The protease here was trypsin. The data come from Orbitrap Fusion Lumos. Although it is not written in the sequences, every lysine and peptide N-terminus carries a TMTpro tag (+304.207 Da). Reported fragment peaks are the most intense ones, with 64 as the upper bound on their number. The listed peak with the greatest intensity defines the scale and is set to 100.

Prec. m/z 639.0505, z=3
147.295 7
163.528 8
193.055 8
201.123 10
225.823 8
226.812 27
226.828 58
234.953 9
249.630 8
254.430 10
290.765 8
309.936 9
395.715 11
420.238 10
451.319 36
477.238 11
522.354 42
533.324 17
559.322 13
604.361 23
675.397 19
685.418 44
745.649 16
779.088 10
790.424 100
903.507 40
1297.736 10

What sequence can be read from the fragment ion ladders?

In neutral form, the 3+ precursor at m/z 639.0505 has a mass of 1914.130 Da.

The y series goes from the C-terminus, and its starting value is water plus a proton (19.018):
y1 451.319: +432.301 = K(+304.21)
y2 522.354: +71.035 = A
y3 685.418: +163.064 = Y
What is left from the last y ion to MH+: 1229.72 = a stretch of undetermined residues

Series: b; read from: N-terminus; start: a proton (1.007):
b1 420.238: +419.231 = D with the terminal +304.21
b2 533.324: +113.086 = L/I
b3 604.361: +71.037 = A
b4 675.397: +71.036 = A
b5 790.424: +115.027 = D
b6 903.507: +113.083 = L/I

From b 903.507, y 685.418 and the neutral mass: 327.22 = a stretch of undetermined residues

The steps fix DLAADL[327.22 Da]YAK, where a mass stands for residues that they leave open. L is written for L/I.

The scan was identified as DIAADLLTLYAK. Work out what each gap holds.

The gap of 327.22 is LTL, calculated 327.216.
Whole peptide: calculated 1914.132 Da, measured 1914.130.

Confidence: 0.99
Annotation:
790.424 b5
685.418 y3
522.354 y2
903.507 b6
451.319 y1
604.361 b3
675.397 b4
533.324 b2
420.238 b1